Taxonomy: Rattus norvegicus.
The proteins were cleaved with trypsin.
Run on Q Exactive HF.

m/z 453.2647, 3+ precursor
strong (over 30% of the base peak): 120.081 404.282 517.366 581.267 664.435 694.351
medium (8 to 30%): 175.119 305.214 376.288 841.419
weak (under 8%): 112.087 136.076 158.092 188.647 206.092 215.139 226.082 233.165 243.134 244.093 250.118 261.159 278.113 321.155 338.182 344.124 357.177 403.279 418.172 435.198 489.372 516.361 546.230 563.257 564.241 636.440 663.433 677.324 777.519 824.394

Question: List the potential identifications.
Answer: (+304.21)-VIFLENYR 0.99

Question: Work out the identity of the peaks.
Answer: 112.087 [imm R-NH3], 120.081 [imm F], 136.076 [imm Y], 158.092 [y1-NH3], 175.119 [y1], 215.139 [int(LE-CO)], 226.082 [int(EN-H2O)], 233.165 [int(IF-CO)], 243.134 [int(LE)], 244.093 [int(EN)], 250.118 [int(NY-CO)], 261.159 [int(IF)], 278.113 [int(NY)], 305.214 [cleaved tag], 321.155 [y2-NH3], 338.182 [y2], 357.177 [int(LEN)], 376.288 [a1], 404.282 [b1], 435.198 [y3-NH3], 489.372 [a2], 517.366 [b2], 563.257 [y4-H2O], 564.241 [y4-NH3], 581.267 [y4], 636.440 [a3], 664.435 [b3], 677.324 [y5-NH3], 694.351 [y5], 777.519 [b4], 824.394 [y6-NH3], 841.419 [y6]

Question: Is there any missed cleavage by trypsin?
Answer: It has none.

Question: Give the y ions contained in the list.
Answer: y1, y2, y4, y5 and y6.

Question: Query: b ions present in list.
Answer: b1, b2, b3 and b4.

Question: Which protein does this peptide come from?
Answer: Glycogen phosphorylase, muscle form (Pygm, P09812), residues 643 to 650; it is shared, with other genes numbering 3.